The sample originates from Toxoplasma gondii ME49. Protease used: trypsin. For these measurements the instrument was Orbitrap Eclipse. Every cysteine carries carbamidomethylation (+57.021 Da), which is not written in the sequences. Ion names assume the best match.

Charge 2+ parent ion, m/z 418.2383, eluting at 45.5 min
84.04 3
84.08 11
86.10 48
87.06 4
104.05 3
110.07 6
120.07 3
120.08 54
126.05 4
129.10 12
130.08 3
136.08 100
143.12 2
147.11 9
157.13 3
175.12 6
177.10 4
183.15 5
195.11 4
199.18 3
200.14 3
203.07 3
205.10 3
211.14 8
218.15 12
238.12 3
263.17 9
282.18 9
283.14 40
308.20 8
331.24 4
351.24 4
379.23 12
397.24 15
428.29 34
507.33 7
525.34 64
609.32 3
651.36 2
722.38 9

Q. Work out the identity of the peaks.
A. 147.11 -> y1; 218.15 -> y2; 331.24 -> y3; 428.29 -> y4; 525.34 -> y5; 263.17 -> y5²⁺; 129.10 -> y1-H2O; 130.08 -> y1-NH3; 200.14 -> y2-H2O; 283.14 -> a2; 183.15 -> internal-PL-CO; 195.11 -> internal-PP; 211.14 -> internal-PL; 282.18 -> internal-PLA; 308.20 -> internal-PPL; 379.23 -> internal-PPLA; 84.08 -> imm K-NH3; 86.10 -> imm L/I; 120.08 -> imm F; 136.08 -> imm Y

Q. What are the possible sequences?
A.
1) YFPPLAK - 0.99

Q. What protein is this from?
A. leucine--tRNA ligase (TGME49_292080, S8GI40), residues 288 to 294.

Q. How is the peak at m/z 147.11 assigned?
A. It is y1 at m/z 147.11: the last residue (K), charge 1+.

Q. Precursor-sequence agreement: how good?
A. Theoretical m/z 418.2393; mass error -2.3 ppm.

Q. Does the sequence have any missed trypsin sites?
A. No site was missed.